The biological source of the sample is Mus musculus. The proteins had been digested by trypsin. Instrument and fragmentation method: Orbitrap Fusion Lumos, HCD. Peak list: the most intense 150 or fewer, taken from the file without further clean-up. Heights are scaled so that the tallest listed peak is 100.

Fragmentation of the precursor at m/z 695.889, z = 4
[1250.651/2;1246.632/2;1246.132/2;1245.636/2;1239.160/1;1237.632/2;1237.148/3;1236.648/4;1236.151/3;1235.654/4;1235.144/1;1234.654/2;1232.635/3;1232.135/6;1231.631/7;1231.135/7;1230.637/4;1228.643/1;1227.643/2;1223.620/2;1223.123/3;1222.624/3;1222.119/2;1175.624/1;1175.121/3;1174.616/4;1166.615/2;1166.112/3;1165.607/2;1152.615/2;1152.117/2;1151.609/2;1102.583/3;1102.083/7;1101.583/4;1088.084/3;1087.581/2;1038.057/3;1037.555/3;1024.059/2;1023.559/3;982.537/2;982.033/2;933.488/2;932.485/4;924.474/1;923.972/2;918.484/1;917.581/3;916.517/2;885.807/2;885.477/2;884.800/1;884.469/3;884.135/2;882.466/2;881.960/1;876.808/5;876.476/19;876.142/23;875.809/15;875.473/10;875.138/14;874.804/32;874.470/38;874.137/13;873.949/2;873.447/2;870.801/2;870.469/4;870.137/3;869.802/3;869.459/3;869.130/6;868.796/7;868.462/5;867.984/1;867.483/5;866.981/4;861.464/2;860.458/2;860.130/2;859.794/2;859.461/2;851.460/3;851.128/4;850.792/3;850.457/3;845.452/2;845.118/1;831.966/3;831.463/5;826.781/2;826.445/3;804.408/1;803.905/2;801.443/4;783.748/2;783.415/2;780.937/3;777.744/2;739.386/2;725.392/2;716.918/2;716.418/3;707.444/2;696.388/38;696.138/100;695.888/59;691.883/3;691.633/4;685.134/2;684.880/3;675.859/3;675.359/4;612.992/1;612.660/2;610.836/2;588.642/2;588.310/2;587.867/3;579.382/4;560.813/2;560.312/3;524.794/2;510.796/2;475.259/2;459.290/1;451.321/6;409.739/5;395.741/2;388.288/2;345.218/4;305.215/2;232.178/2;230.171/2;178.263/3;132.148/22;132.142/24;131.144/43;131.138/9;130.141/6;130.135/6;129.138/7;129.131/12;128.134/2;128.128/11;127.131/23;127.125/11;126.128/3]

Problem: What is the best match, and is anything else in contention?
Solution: [+304.2071]-IRDEMVATEQERTPLQQK[+304.2071]
Assignment confidence: 99%

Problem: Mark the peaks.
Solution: reporter ion (126.128), reporter ion (127.125), reporter ion (127.131), reporter ion (128.128), reporter ion (128.134), reporter ion (129.131), reporter ion (129.138), reporter ion (130.135), reporter ion (130.141), reporter ion (131.138), reporter ion (131.144), reporter ion (132.142), reporter ion (132.148), tag ion (305.215), b3(2+) (345.218), b4(2+) (409.739), y1 (451.321), y5(2+) (459.290), b5(2+) (475.259), b6(2+) (524.794), b7(2+) (560.312), b7(2+) M+1 (560.813), y2 (579.382), y7(2+) (587.867), b12(3+) (588.310), b12(3+) M+1 (588.642), b8(2+) (610.836), b9(2+) (675.359), b9(2+) M+1 (675.859), parent-17(4+) (691.633), parent-17(4+) M+1 (691.883), parent(4+) (695.888), parent(4+) M+1 (696.138), parent(4+) M+2 (696.388), y3 (707.444), y9(2+) (716.418), y9(2+) M+1 (716.918), b10(2+) (739.386), y10(2+) (780.937), b4-17 (801.443), b11(2+) (803.905), b11(2+) M+1 (804.408), y11(2+) (831.463), y11(2+) M+1 (831.966), y12(2+) (866.981), y12(2+) M+1 (867.483), y12(2+) M+2 (867.984), b12-17(2+) (873.447), b12-17(2+) M+1 (873.949), b12(2+) (881.960), b12(2+) M+1 (882.466), y13(2+) (916.517), y5 (917.581), b13-17(2+) (923.972), b13-17(2+) M+1 (924.474), b13(2+) (932.485), y14(2+) (982.033), y14(2+) M+1 (982.537), b15(2+) (1037.555), b15(2+) M+1 (1038.057), b16(2+) (1101.583), b16(2+) M+1 (1102.083), b16(2+) M+2 (1102.583), b17(2+) (1165.607), b17(2+) M+1 (1166.112), b17(2+) M+2 (1166.615)

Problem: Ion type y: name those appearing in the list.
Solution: y1, y2, y3, y5, y7, y9, y10, y11, y12, y13 and y14.

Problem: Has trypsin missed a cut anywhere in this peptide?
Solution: It contains 2, located after R2 and R12.

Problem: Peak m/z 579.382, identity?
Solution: Ion: y2. m/z: 579.382. Corresponds to the last 2 residues (QK), charge 1+.